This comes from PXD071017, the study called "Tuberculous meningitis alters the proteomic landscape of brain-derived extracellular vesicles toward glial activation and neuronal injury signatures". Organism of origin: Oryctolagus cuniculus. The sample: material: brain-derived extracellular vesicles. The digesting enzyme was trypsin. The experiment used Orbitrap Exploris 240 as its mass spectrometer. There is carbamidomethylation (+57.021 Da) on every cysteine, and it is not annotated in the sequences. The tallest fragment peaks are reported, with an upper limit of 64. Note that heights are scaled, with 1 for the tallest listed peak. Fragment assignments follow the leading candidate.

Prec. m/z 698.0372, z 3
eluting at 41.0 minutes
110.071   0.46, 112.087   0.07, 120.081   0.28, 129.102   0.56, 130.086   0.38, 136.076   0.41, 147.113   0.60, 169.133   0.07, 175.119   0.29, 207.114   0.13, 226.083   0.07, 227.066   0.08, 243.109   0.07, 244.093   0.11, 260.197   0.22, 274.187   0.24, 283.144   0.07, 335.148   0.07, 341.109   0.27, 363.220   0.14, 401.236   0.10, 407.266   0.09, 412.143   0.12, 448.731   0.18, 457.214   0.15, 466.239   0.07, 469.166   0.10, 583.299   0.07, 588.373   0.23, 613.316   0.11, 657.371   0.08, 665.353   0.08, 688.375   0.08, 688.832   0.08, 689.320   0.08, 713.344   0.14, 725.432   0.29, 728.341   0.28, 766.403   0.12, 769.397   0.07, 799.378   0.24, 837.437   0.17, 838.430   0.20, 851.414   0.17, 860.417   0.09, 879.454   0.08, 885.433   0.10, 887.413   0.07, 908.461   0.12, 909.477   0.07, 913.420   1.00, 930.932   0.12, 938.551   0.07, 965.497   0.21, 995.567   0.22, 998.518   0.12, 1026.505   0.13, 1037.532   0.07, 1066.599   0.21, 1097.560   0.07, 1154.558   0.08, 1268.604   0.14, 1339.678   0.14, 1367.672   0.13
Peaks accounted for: b(8) 913.420; y(1) 147.113; y(1)-H2O 129.102; imm H 110.071; y(1)-NH3 130.086; y(7) 725.432; b(6) 728.341; b(7) 799.378; y(6) 588.373; y(2) 260.197; y(10) 995.567; y(11) 1066.599; b(17)-H2O++ 851.414; y(17)-H2O++ 837.437; b(8)++ 457.214; b(12) 1268.604; y(7)++ 363.220; a(13) 1339.678; b(13) 1367.672; b(9) 1026.505; b(5) 613.316; b(3) 401.236; b(17)++ 860.417; b(11) 1154.558; y(9) 938.551; internal-AGN 243.109; imm R-NH3 112.087
Interpretation: IMRPDDANIAGNVHGGTILK
How sure: confident
Elemental formula: C89H150N28O28S; Precursor mass error: +0.1 ppm; Backbone bonds with an ion: 14 of 19; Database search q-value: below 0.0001; Taxon: Oryctolagus cuniculus; Observed mass: 2091.090 Da; Order taken from the database: I1-R3, P4-D5, G15-T17